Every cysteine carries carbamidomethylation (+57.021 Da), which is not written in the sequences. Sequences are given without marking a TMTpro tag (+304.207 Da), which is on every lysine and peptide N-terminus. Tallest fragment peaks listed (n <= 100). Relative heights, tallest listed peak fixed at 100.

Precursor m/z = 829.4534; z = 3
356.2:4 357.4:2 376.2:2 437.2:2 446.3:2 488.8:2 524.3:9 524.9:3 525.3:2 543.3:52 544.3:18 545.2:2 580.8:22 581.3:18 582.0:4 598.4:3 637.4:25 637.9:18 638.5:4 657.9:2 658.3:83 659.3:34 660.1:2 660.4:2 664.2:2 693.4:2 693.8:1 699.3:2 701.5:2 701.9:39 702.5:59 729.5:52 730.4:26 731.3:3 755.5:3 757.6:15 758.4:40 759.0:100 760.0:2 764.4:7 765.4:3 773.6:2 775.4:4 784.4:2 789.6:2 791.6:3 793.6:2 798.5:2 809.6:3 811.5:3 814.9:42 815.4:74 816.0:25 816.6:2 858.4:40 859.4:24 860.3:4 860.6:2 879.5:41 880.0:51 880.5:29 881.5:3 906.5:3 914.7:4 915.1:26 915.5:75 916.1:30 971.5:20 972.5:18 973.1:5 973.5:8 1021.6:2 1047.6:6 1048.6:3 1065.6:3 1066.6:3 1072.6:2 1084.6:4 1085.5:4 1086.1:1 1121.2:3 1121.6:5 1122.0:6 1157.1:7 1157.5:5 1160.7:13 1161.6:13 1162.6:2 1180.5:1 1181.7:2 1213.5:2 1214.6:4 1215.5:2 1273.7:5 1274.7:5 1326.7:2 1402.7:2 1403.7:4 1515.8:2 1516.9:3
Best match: AGFIADPAILELIEADPEAAR
Probability correct: 0.99
PTMs: only the fixed ones
Molecular formula: C106[13C]7H181N25[15N]2O35
Share of listed intensity explained: 58%
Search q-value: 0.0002
Protein match: 3-dehydroquinate synthase (aroB, A0A291Q465)
Position in protein: 194-214
Measured neutral mass: 2485.338 Da
Order taken from the database: G2-A5, P7-A8, E18-A19, A20-R21
Fragment annotation: 376.2 b_1; 446.3 y_4; 524.3 b_8(2+); 543.3 y_5; 544.3 y_5 iso1; 580.8 b_9(2+); 637.4 b_10(2+); 658.3 y_6; 659.3 y_6 iso1; 701.9 b_11(2+); 729.5 y_7; 730.4 y_7 iso1; 758.4 b_12(2+); 764.4 b_5; 765.4 b_5 iso1; 815.4 b_13(2+); 858.4 y_8; 859.4 y_8 iso1; 879.5 b_6; 880.0 b_14(2+); 915.5 b_15(2+); 971.5 y_9; 1084.6 y_10; 1121.2 b_19(2+); 1160.7 b_9; 1273.7 b_10; 1274.7 b_10 iso1; 1515.8 b_12

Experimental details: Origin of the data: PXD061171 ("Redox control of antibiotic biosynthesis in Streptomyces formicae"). The sample was prepared from Streptomyces formicae. Sample details: material: whole-cell biomass; medium: SFM agar; time: 5 days growth. Proteins were digested with trypsin. Mass spectrometer Orbitrap Eclipse, fragmentation CID. Fragment tolerance: 0.5 m/z.